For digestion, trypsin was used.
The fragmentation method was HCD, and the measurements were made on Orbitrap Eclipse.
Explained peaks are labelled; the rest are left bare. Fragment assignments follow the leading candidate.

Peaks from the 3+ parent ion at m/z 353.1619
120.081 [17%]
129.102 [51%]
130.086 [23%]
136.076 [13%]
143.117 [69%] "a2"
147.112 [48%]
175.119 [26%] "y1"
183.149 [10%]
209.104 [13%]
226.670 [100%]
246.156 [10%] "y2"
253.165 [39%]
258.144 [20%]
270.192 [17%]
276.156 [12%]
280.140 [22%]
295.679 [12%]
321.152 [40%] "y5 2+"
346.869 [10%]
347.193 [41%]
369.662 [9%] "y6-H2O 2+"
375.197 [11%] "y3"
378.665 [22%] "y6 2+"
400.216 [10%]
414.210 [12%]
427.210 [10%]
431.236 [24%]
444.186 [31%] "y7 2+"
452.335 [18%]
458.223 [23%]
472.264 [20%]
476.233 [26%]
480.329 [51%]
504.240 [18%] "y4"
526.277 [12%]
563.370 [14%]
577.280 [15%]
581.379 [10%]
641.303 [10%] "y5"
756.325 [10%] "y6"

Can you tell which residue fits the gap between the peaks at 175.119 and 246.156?
Delta = 71.037; match: alanine (A) (residue mass 71.037).

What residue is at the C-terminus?
R, that is, arginine.

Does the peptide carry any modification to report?
None to report.

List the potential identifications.
GIMDHEEAR
Estimated probability: 99%